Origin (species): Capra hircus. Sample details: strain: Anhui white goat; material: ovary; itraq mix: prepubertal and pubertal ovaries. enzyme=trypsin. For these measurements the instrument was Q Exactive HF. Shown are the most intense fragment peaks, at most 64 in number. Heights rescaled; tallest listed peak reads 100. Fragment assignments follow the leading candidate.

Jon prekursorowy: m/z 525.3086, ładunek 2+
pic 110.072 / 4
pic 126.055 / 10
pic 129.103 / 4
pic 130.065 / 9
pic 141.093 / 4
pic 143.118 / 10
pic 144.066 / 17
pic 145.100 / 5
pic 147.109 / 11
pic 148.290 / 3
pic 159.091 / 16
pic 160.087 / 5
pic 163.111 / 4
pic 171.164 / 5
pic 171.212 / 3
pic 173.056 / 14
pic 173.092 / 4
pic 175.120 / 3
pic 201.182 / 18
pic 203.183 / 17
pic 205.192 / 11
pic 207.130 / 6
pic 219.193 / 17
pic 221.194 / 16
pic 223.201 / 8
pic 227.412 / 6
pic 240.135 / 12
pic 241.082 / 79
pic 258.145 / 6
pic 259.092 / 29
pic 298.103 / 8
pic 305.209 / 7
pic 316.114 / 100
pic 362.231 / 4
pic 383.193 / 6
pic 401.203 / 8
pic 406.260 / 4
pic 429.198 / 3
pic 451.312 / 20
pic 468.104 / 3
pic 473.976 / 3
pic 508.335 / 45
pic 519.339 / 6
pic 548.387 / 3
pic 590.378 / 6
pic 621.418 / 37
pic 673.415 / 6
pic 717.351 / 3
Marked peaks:
mz,ion
451.312,y1 +K(itraq8)
508.335,y2 +G
621.418,y3 +L
144.066,b1 +(ac)-T
259.092,b2 +D
316.114,b3 +G
429.198,b4 +I
241.082,b2-H2O
298.103,b3-H2O
401.203,a4
173.056,internal-DG
Candidate: (ac)-TDGILGK(itraq8)
Est. probability: 0.90
Lower-ranked matches: (ac)-TDGIIGK(itraq8), probability 0.10
Modified residues: acetylation on the N-terminus and an iTRAQ 8-plex tag on K7; Molecular formula: C39[13C]7H80N11[15N]O15; Calculated mass: 1048.6071 Da; Precursor mass error: -4.3 ppm; Matched intensity: 57%; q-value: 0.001; Neutral mass: 1048.603 Da; Order not shown by the fragments: none